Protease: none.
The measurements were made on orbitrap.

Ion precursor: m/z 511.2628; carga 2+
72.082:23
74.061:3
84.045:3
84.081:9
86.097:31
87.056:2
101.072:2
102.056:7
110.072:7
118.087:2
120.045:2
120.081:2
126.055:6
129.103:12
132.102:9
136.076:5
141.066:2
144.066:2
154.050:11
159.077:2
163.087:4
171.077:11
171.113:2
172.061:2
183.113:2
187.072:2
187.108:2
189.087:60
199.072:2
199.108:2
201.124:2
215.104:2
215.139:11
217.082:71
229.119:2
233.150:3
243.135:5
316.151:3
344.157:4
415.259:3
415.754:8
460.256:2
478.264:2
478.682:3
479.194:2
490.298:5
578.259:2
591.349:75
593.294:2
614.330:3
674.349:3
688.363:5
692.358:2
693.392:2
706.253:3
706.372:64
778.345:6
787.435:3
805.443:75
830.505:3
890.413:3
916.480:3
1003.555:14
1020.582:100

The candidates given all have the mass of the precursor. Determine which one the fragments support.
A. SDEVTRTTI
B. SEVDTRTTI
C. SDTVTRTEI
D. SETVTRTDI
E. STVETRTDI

B. b and y ion matches: 5 for A, 8 for B, 2 for C, 5 for D and 4 for E.

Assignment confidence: 99%
Peak annotations:
| m/z | ion |
|---|---|
| 72.082 | Imm-V |
| 74.061 | Imm-T |
| 84.045 | Imm-E-H2O |
| 86.097 | Imm-L/I |
| 102.056 | Imm-E |
| 132.102 | y1 |
| 187.108 | int VD-CO |
| 189.087 | a2 |
| 199.072 | b2-H2O |
| 201.124 | int EV-CO |
| 215.104 | int VD |
| 215.139 | y2-H2O |
| 217.082 | b2 |
| 229.119 | int EV |
| 233.150 | y2 |
| 316.151 | b3 |
| 460.256 | int TRTT |
| 490.298 | y4 |
| 591.349 | y5 |
| 688.363 | y6-H2O |
| 706.372 | y6 |
| 787.435 | y7-H2O |
| 805.443 | y7 |
| 916.480 | y8-H2O |